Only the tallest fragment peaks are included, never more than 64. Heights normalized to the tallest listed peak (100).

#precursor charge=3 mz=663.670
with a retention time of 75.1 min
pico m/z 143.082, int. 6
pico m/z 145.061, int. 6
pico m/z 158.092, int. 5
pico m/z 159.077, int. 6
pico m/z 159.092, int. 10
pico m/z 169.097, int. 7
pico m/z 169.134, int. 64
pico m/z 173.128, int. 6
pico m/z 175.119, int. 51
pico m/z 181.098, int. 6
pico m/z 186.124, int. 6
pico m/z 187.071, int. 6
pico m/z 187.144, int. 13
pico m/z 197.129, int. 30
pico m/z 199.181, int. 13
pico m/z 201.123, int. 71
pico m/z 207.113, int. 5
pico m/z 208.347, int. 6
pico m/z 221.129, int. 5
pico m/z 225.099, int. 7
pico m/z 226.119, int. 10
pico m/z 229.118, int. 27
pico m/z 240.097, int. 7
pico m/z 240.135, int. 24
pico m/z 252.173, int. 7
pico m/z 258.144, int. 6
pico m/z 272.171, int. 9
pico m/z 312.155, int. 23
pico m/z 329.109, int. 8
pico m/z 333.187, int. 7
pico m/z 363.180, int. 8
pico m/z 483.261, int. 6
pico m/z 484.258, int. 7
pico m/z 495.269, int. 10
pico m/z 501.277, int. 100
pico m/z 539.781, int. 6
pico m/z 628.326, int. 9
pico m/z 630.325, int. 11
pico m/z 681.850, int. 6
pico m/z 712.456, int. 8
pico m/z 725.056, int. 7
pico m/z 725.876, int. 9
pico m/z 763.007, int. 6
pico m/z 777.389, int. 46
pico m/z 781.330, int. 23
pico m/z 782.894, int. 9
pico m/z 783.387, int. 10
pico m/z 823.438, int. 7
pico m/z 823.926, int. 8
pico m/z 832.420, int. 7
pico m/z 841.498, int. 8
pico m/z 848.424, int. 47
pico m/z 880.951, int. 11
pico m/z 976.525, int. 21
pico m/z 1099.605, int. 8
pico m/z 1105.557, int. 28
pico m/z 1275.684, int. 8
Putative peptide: VEPVDSSGIEKAFEPATGR
How sure: 0.99
Formula: C86H137N23O31; Matched intensity: 71%; Backbone bonds with an ion: 13 of 18; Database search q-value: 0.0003; Precursor neutral mass: 1987.988 Da; Residues whose order the peaks leave open: V1-E2, D5-S6, G8-I9, P15-A16, T17-G18
Fragment annotation: y(1) (175.119), y(3) (333.187), y(5) (501.277), y(6) (630.325), y(7) (777.389), y(8) (848.424), y(9) (976.525), y(10) (1105.557), y(12) (1275.684), y(13)++ (681.850), y(15)++ (782.894), y(16)++ (832.420), y(17)++ (880.951), b(2) (229.118), y(1)-NH3 (158.092), y(5)-H2O (483.261), y(5)-NH3 (484.258), a(2) (201.123), internal SG (145.061), internal TG (159.077), internal PA (169.097), internal PV-CO (169.134), internal PV (197.129), internal EK-H2O (240.135), internal EK (258.144), internal PVD (312.155)

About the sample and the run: The sample under study is from Equus caballus. The study examines systemic proteome changes in early equine pregnancy by comparing blood plasma from pregnant and non-pregnant Thoroughbred mares at day 14 after ovulation. Plasma results were aligned with proteomes of uterine fluid (histotroph) and conceptus yolk sac fluid from 14-day pregnant mares. Digest: trypsin. The spectra were recorded with HCD fragmentation.